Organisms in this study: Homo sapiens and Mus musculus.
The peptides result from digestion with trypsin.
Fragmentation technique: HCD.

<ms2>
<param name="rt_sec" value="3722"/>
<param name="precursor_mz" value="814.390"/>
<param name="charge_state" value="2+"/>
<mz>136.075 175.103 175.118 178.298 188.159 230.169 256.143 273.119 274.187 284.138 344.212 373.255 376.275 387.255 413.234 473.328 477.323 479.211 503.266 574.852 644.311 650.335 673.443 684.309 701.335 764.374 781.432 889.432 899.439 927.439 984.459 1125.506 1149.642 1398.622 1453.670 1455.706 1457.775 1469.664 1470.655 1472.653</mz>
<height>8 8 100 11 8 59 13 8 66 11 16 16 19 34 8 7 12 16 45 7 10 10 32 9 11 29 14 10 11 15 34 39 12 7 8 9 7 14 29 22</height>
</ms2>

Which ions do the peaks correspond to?
imm. Y: 136.075
y1: 175.118
whole tag: 230.169
int PW-CO: 256.143
y2-NH3: 273.119
int PW: 284.138
b3: 503.266
y5: 644.311
b4: 650.335
y6-NH3: 684.309
y6: 701.335
b5: 764.374
a6: 899.439
b6: 927.439
b7: 984.459
y9: 1125.506
b11: 1453.670

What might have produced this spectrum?
(+229.16)-GTDFNYGPWADR
ID confidence: 0.99